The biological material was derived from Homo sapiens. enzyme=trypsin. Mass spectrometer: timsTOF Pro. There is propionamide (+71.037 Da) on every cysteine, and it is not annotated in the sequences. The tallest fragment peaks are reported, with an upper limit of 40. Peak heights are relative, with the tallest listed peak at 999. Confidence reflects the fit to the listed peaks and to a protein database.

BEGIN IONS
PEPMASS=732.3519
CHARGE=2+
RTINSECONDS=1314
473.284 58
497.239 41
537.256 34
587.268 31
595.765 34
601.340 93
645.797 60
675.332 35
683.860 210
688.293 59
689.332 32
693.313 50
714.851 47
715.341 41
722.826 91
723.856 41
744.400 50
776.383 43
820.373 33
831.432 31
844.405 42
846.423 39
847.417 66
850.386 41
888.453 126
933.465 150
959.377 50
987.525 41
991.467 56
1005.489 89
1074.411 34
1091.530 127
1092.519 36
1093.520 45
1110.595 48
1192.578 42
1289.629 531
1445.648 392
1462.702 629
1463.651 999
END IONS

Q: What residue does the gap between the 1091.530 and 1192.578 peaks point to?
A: Gap of 101.048 observed, consistent with residue mass 101.048 for threonine (T).

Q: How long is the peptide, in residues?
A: Peptide length = 15 residues.

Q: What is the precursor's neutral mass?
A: 1462.689 Da, the result of (m/z minus 1.00728) times 2.

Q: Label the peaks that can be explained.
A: 473.284 [y4], 601.340 [y6], 846.423 [y8], 933.465 [y9], 1091.530 [y11], 1192.578 [y12], 1289.629 [y13]

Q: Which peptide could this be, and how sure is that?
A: SSPTSASACGAQGLR
Confidence: very high, 99%

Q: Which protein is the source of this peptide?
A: Neuron navigator 3 (NAV3, Q8IVL0), residues 1220 to 1234.

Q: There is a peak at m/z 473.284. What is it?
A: The peak at m/z 473.284 comes from y4, that is, the last 4 residues (QGLR), charge 1+.